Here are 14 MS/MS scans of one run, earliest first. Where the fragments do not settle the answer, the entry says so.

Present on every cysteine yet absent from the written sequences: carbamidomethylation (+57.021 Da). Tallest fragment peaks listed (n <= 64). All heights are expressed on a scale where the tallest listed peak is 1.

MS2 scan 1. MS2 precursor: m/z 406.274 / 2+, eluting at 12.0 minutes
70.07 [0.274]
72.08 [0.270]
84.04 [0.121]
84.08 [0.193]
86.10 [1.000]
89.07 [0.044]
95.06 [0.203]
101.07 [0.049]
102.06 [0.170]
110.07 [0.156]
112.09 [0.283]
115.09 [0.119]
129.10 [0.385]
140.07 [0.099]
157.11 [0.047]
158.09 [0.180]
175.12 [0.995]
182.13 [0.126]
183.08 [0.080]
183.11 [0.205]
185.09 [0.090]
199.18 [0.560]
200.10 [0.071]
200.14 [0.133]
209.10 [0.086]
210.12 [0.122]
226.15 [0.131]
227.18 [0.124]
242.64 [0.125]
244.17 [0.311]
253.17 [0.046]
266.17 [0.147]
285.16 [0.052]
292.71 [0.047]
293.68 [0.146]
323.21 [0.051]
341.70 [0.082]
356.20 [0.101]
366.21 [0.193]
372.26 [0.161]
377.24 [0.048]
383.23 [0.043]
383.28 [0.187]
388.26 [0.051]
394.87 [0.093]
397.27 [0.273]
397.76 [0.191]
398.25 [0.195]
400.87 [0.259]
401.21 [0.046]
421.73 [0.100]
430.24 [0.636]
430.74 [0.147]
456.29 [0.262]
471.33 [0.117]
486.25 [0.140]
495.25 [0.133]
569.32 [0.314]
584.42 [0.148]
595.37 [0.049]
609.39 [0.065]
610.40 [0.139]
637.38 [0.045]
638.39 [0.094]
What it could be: unassigned

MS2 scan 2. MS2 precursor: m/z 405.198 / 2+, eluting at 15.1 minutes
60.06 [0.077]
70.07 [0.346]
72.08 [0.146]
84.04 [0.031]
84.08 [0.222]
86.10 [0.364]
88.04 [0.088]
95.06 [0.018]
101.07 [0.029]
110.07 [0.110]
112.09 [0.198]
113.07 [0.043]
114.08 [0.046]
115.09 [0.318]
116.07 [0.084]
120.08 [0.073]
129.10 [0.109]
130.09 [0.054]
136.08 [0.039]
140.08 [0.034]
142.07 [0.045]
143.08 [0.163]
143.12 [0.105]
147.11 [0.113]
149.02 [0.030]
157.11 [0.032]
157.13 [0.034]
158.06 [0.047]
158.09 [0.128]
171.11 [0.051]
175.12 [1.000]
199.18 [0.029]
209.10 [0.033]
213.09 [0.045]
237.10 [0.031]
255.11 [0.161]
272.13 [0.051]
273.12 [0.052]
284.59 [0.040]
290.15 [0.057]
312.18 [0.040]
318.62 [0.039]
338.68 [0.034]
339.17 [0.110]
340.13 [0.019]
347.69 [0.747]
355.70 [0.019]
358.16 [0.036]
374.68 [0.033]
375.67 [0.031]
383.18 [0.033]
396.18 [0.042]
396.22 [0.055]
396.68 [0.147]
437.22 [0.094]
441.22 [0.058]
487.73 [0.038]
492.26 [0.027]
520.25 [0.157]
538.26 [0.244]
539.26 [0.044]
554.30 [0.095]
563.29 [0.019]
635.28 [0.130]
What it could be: no reliable match

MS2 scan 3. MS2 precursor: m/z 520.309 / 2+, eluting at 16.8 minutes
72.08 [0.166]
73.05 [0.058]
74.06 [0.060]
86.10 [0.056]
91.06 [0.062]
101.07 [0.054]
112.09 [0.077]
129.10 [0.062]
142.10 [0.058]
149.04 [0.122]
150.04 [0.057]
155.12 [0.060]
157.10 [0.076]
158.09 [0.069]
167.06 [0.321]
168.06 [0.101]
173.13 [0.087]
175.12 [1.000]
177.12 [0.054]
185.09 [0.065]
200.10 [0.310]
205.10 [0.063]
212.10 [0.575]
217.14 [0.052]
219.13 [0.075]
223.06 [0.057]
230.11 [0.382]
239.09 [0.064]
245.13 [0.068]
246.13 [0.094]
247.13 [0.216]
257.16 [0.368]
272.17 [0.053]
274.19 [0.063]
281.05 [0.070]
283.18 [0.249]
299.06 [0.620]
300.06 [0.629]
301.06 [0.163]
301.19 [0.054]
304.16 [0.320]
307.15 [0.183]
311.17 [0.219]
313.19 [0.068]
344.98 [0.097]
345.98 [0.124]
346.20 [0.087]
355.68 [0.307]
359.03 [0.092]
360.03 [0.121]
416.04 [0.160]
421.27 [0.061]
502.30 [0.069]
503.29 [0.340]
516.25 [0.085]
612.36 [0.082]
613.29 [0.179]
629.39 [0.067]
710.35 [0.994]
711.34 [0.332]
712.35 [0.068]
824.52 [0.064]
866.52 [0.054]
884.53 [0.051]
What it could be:
1) LVDRAGRPR (prob. 30%)
2) none of these (prob. 70%)
Fragment matches: 175.12 is y1; 72.08 is Imm-V; 612.36 is b6; 112.09 is Imm-R-NH3; 158.09 is y1-NH3; 86.10 is Imm-L/I; 272.17 is y2

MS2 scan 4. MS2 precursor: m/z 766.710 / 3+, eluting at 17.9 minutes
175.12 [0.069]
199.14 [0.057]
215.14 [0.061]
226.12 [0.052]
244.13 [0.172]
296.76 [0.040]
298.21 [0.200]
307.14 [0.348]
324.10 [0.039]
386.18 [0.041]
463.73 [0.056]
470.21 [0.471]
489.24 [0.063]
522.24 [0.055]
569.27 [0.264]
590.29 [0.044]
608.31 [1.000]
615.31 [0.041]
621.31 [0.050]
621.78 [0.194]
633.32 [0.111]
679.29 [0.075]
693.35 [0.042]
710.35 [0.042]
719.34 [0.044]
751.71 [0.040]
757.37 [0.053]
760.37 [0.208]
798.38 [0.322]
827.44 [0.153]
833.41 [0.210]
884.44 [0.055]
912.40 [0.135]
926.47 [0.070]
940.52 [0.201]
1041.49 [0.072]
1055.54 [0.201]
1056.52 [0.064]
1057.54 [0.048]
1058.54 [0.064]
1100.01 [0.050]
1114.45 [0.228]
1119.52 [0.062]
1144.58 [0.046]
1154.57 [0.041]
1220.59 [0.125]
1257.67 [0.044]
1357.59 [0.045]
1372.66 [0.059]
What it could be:
1) KSNTTTPAGQASLDKPNSGSSLH (prob. 90%)
Mods: none
Chemical formula: C94H156N30O37
Monoisotopic mass: 2297.1248 Da
Fragment matches: 798.38 is y8; 569.27 is y6-H2O; 833.41 is y17^2; 633.32 is b6; 1041.49 is y10; 926.47 is y9; 1058.54 is b11 isotope; 1372.66 is b14; 463.73 is y9^2; 226.12 is int PAG; 621.31 is y12^2; 1057.54 is b11; 1144.58 is b12; 615.31 is b6-H2O; 1154.57 is y11

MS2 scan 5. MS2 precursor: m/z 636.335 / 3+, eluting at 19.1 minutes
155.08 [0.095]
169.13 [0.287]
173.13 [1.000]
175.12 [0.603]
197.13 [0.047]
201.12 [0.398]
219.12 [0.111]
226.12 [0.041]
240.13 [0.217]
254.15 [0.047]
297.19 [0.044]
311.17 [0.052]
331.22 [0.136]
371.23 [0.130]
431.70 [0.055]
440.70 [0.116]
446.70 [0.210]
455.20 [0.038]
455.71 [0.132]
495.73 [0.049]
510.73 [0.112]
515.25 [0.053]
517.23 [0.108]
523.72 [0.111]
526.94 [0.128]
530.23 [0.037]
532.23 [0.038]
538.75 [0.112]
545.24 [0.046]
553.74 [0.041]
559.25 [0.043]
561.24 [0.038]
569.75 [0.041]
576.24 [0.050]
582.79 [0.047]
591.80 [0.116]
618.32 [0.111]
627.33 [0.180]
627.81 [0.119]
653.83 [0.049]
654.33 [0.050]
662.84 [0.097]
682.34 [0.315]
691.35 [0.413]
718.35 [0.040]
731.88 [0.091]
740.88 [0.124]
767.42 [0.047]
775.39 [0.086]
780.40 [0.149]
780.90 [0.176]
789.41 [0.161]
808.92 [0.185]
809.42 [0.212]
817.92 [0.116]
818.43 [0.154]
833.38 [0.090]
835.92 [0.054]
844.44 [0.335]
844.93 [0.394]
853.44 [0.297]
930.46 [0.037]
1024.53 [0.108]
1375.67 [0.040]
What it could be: unidentified

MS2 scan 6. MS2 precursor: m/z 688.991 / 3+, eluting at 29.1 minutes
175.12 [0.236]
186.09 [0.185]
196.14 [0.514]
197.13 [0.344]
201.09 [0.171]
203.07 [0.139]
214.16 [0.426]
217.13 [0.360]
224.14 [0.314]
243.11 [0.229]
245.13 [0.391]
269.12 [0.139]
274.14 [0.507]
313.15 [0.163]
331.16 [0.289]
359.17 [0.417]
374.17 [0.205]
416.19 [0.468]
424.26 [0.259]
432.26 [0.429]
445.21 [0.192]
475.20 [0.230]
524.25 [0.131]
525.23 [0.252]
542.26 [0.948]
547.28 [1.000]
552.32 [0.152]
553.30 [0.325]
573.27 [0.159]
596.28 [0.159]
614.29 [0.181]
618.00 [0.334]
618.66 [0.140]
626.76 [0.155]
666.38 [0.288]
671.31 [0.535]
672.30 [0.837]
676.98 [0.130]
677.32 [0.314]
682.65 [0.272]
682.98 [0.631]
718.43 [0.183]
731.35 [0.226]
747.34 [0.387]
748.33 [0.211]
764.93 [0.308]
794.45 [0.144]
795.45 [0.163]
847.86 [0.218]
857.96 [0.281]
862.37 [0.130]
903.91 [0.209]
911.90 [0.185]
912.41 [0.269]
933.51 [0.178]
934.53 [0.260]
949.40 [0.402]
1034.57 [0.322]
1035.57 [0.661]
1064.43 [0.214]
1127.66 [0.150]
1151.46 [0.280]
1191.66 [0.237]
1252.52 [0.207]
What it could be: unassigned

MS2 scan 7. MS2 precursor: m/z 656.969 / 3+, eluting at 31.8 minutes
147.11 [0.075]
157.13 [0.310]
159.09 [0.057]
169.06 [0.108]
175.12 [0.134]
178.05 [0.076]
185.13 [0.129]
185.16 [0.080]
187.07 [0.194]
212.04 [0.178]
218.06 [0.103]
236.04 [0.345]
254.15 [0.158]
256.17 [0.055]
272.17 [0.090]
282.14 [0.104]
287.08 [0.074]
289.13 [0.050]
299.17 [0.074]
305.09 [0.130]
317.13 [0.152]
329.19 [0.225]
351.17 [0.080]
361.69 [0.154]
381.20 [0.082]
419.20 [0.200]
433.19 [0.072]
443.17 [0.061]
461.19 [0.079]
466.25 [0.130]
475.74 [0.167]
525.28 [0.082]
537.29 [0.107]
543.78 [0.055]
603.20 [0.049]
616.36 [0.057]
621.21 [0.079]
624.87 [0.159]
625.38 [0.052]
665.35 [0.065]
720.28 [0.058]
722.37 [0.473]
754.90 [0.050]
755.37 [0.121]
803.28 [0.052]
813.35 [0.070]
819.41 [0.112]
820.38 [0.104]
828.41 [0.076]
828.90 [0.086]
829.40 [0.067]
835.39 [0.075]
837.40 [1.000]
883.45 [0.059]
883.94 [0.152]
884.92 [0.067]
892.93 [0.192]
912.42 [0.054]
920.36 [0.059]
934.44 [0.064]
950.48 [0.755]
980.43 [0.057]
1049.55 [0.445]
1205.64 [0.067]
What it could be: not identified

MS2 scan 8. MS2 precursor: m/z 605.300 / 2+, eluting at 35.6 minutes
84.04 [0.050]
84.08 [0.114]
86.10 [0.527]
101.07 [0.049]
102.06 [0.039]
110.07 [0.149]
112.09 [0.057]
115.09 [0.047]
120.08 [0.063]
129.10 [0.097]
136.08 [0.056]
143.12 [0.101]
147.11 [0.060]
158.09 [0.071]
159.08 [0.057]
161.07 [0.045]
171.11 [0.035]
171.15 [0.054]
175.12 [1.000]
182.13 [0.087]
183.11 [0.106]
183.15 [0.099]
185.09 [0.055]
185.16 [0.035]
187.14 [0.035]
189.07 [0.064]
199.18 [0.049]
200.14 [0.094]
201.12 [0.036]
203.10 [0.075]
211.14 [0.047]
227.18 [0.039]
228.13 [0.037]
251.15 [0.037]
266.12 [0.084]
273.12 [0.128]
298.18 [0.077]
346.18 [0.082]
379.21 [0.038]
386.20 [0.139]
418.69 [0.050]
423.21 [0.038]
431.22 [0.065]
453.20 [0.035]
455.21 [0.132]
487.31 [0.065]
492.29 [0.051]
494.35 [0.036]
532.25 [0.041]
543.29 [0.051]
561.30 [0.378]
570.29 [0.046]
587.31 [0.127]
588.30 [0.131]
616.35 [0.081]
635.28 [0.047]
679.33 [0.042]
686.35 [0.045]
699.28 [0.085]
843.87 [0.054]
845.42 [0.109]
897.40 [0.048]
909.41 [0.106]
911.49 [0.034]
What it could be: no confident match

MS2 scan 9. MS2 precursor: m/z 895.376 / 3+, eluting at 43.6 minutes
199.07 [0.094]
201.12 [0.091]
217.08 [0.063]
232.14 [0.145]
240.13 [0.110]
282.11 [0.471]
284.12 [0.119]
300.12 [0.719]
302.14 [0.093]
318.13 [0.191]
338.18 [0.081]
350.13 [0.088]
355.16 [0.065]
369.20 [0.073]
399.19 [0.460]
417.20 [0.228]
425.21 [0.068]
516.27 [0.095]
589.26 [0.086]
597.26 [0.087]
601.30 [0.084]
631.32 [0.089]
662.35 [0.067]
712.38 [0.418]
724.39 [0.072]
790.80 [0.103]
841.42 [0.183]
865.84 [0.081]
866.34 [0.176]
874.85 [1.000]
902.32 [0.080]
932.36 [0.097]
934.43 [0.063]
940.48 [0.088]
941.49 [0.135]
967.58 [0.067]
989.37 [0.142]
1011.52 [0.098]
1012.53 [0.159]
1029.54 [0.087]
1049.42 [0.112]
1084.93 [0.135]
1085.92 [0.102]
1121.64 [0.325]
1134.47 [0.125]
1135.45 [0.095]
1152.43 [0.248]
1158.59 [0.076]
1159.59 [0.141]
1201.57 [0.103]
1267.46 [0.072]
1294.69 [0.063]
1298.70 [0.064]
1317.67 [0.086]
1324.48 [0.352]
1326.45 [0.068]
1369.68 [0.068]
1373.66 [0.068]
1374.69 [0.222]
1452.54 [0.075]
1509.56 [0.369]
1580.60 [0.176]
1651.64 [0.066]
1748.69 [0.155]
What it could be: unidentified

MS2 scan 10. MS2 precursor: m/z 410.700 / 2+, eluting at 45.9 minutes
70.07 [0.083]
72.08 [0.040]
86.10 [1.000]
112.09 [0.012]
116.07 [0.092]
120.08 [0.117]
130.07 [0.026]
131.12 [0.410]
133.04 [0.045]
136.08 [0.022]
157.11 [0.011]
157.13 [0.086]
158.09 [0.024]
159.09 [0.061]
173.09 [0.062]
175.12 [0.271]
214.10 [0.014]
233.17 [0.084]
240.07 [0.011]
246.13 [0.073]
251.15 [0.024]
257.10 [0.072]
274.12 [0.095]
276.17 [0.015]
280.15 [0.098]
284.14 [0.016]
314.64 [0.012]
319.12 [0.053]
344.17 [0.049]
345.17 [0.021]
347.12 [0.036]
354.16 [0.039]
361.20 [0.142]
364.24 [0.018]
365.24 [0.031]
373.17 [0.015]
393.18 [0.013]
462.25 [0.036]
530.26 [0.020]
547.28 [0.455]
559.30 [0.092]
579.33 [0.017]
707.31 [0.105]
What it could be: unidentified

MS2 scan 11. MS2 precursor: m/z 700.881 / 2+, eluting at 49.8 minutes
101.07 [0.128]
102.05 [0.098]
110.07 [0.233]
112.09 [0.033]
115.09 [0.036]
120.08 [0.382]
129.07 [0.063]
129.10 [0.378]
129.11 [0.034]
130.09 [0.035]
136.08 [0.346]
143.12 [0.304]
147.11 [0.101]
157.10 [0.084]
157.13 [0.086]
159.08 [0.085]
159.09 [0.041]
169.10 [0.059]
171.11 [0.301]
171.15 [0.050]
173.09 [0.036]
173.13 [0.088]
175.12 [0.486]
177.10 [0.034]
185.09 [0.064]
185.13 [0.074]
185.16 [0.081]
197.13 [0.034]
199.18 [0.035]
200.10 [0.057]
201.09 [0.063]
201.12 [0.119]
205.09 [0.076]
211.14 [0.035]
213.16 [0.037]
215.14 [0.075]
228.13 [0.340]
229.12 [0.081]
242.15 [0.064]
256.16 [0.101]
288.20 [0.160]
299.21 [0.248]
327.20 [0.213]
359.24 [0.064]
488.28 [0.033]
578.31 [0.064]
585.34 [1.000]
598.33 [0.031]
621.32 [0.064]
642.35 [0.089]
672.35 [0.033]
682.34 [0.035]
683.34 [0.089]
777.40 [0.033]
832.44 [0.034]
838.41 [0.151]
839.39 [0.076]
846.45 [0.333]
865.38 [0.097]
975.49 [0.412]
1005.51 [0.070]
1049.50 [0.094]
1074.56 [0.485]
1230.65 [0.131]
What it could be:
1) AIAAVDAMLAEVAR (prob. 20%)
2) TGAARGQGRADALR at M+1 (prob. 10%)
3) none of these (prob. 70%)
Different peptides fit this precursor.
Fragment matches, taking the likeliest candidate: 175.12 is y1; 1074.56 is y10; 975.49 is y9; 299.21 is a4; 327.20 is b4; 256.16 is b3; 102.05 is Imm-E; 157.13 is a2; 185.13 is b2; 242.15 is int AAV; 129.11 is Imm-R; 112.09 is Imm-R-NH3

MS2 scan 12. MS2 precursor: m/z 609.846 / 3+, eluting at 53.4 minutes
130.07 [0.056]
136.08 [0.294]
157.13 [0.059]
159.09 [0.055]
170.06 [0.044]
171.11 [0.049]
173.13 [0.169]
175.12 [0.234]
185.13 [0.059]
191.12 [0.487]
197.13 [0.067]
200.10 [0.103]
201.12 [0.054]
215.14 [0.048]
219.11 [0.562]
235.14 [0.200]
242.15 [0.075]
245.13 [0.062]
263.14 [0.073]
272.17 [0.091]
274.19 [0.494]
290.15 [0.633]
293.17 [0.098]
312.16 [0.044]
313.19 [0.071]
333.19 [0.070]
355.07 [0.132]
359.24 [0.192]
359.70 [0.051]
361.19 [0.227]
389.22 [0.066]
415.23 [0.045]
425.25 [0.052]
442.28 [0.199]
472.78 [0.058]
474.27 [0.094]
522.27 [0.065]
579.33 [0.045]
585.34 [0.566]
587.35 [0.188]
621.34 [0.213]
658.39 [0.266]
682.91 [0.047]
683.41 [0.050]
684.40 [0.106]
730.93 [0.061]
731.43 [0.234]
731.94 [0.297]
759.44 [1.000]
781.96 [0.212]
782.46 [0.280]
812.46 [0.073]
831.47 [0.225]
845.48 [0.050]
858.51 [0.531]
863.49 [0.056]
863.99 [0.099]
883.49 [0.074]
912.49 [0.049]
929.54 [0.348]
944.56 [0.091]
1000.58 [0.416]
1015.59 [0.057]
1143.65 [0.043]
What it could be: not identified
Some peaks fit a peptide that may have been co-isolated: VLGHDVPLLAQVPVDVR/3 at m/z 609.69, with 175.12 is y1; 274.19 is y2; 389.22 is y3; 522.27 is b5; 585.34 is y5; 621.34 is b6; 684.40 is y6; 812.46 is y7; 831.47 is b8; 944.56 is b9; 1015.59 is b10; 1143.65 is b11

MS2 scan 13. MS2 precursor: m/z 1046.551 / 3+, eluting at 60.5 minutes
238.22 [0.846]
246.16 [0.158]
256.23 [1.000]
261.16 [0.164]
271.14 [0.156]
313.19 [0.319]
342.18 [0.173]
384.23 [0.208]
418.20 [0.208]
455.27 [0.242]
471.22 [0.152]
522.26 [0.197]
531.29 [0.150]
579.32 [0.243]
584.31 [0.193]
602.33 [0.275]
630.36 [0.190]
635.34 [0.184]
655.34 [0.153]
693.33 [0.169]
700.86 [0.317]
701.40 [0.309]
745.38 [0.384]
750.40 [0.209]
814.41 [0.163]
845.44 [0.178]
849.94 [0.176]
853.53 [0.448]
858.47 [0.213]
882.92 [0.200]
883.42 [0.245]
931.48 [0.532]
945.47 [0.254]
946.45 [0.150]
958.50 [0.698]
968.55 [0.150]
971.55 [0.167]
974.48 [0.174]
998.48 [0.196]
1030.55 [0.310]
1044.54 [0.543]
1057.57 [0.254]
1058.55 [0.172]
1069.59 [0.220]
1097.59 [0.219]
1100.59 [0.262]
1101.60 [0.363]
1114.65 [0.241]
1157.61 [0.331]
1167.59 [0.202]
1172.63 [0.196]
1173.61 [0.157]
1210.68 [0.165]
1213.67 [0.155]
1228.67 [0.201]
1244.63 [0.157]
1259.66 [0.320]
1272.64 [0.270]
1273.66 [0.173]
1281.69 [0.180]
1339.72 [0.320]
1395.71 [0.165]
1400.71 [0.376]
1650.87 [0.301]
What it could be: unassigned

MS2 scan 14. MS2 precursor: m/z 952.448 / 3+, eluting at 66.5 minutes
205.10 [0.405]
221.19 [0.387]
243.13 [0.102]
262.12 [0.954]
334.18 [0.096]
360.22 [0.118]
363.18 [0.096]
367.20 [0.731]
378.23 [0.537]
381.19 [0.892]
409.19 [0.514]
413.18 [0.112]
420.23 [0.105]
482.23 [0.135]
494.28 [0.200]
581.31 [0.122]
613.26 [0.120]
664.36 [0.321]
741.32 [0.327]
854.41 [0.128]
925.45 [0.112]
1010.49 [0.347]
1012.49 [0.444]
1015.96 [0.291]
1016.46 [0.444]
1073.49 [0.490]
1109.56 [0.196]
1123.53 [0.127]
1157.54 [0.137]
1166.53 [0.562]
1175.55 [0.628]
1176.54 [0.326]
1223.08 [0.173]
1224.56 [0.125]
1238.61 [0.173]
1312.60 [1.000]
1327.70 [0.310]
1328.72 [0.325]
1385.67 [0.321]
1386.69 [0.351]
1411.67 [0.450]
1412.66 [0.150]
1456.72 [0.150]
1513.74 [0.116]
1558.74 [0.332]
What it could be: no peptide assigned
Some peaks fit a peptide that may have been co-isolated: GFGFISVDGGGSDVFVHYSAIQMDGYK/3 at m/z 951.78, with 205.10 is b2; 262.12 is b3; 367.20 is y3; 409.19 is b4; 482.23 is y4; 613.26 is y5; 741.32 is y6; 854.41 is y7; 925.45 is y8; 1312.60 is y11; 1411.67 is y12; 1558.74 is y13

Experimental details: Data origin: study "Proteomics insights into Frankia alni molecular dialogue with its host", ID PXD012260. The sample material stems from Frankia alni ACN14a. Recorded for this sample: strain: ACN14a. Enzyme used for proteolysis: trypsin. Acquired on Q Exactive.